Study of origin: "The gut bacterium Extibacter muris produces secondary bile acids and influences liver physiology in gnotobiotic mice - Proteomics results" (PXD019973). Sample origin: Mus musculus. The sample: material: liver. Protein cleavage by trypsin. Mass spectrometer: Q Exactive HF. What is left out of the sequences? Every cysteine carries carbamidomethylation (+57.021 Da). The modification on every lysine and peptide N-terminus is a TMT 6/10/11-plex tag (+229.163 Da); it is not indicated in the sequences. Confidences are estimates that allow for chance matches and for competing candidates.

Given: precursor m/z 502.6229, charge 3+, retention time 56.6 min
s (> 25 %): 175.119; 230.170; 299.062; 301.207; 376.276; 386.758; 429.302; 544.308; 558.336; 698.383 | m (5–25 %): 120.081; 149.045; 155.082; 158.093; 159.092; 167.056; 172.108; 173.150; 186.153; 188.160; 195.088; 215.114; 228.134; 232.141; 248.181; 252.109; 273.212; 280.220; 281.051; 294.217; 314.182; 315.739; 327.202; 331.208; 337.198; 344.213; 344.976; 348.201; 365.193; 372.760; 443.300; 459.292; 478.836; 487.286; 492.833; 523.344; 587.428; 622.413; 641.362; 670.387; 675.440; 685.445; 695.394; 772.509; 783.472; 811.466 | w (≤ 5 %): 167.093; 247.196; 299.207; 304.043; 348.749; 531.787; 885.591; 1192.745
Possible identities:
1) AWGPGLHGGIVGR - confident, 99%
Chemical formula: C66[13C]4H109N20[15N]O16
Precursor mass error: +0.2 ppm
Share of listed intensity explained: 62%
Protein match: Filamin-B (Flnb, Q80X90)
Protein's organism: Mus musculus
Precursor neutral mass: 1504.847 Da
Residues the ladder does not order: none
Peak annotations:
- internal GP, 155.082
- y1-NH3, 158.093
- W immonium, 159.092
- internal HG-CO, 167.093
- y1, 175.119
- internal HG, 195.088
- y2-NH3, 215.114
- internal GGI, 228.134
- cleaved tag, 230.170
- y2, 232.141
- internal HGG, 252.109
- a1, 273.212
- b1, 301.207
- y3-NH3, 314.182
- internal GGIV, 327.202
- y3, 331.208
- y7^2, 348.201
- internal GLHG, 365.193
- a2, 459.292
- b2, 487.286
- b9^2, 531.787
- b3, 544.308
- y6, 558.336
- b4, 641.362
- a5, 670.387
- y7, 695.394
- b5, 698.383
- a6, 783.472
- b6, 811.466